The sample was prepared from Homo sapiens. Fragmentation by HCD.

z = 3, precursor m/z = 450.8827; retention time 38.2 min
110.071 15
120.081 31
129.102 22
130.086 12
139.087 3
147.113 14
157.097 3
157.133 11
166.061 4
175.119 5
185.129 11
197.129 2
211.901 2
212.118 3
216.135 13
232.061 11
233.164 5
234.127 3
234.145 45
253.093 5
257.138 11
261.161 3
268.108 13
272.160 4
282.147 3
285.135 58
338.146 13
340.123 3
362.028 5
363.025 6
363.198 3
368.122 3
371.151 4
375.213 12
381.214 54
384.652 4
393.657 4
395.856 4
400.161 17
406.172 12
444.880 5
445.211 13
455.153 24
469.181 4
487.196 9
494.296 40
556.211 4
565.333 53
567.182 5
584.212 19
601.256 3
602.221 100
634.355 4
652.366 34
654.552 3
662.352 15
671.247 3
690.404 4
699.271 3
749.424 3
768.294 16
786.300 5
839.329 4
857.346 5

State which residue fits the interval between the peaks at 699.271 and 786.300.
The gap equals 87.029 and corresponds to serine (S), which has a residue mass of 87.032.

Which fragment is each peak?
mz,ion
147.113,y1 +K
234.145,y2 +S
381.214,y3 +F
494.296,y4 +L
565.333,y5 +A
652.366,y6 +S
749.424,y7 +P
375.213,y7(2+)
285.135,b2 +FH
400.161,b3 +D
487.196,b4 +S
602.221,b5 +D
699.271,b6 +P
786.300,b7 +S
393.657,b7(2+)
857.346,b8 +A
129.102,y1-H2O
130.086,y1-NH3
216.135,y2-H2O
363.198,y3-H2O
634.355,y6-H2O
469.181,b4-H2O
584.212,b5-H2O
768.294,b7-H2O
384.652,b7-H2O(2+)
839.329,b8-H2O
257.138,a2
444.880,prec-H2O(3+)
445.211,prec-NH3(3+)
157.133,internal AL-CO
185.129,internal AL
233.164,internal LF-CO
253.093,internal HD
261.161,internal LF
272.160,internal SAL
340.123,internal HDS
455.153,internal HDSD
110.071,imm(H)
120.081,imm(F)

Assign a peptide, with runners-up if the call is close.
  FHDSDPSALFSK, probability 99%

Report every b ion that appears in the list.
b2, b3, b4, b5, b6, b7 and b8.

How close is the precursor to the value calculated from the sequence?
Calculated m/z: 450.8823; error: +0.8 ppm.

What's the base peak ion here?
The peak at m/z 602.221 is assigned to b5, which represents the first 5 residues (FHDSD), charge 1+.

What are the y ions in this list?
y1, y2, y3, y4, y5, y6 and y7.